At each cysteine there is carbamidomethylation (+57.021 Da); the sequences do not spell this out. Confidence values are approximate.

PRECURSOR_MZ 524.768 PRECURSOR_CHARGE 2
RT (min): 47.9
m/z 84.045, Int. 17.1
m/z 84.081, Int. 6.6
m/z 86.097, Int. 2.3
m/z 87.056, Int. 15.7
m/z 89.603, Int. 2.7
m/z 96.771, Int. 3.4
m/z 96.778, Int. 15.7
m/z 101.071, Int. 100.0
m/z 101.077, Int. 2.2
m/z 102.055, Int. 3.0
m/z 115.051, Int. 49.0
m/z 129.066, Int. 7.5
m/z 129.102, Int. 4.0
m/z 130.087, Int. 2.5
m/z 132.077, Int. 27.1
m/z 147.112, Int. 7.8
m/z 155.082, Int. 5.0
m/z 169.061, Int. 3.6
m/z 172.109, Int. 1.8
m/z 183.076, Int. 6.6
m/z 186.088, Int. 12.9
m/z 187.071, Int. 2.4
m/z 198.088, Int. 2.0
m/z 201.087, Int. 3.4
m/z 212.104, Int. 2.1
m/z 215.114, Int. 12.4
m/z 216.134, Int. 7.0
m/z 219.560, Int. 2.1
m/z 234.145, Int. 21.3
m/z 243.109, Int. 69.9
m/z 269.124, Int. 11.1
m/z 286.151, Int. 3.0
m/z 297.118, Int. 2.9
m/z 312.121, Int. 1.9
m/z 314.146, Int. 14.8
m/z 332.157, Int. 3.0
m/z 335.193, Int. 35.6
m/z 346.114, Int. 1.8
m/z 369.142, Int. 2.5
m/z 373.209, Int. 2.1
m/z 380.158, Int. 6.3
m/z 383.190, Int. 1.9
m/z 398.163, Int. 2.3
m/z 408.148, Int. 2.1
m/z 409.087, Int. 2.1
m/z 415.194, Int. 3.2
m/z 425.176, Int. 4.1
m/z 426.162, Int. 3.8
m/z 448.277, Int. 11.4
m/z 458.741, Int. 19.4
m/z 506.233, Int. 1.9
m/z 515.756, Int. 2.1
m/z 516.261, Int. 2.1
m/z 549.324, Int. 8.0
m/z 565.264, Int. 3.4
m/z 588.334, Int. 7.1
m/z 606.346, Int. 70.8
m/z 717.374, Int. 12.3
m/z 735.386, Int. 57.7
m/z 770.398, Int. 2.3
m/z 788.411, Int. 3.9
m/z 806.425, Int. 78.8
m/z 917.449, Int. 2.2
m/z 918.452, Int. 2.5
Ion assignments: y1 147.112 | y2 234.145 | y3 335.193 | y4 448.277 | y5 549.324 | y6 606.346 | y7 735.386 | y8 806.425 | b2 115.051 | b3 243.109 | b4 314.146 | y1-H2O 129.102 | y1-NH3 130.087 | y2-H2O 216.134 | y6-H2O 588.334 | y7-H2O 717.374 | y8-H2O 788.411 | y9-H2O²⁺ 458.741 | b4-NH3 297.118 | b5-H2O 425.176 | b5-NH3 426.162 | a2 87.056 | a3 215.114 | a4 286.151 | precursor-H2O²⁺ 515.756 | int(EG-H2O) 169.061 | int(AE-H2O) 183.076 | int(GQ) 186.088 | int(EG) 187.071 | int(AE) 201.087 | int(GTLT) 373.209 | imm E-H2O 84.045 | imm K-NH3 84.081 | imm L/I 86.097 | imm Q 101.071 | imm E 102.055 | precursor-H2O²⁺+i 516.261
Candidate sequences:
- GGQAEGTLTSK (confidence 0.99)
Modifications: none
Chemical formula: C42H73N13O18
Share of listed intensity explained: 85%
Backbone bonds with an ion: 9 of 10
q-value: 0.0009
Neutral mass: 1047.521 Da

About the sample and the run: Proteins were proteolysed with trypsin. Fragment spectra were generated by HCD and measured on Q Exactive.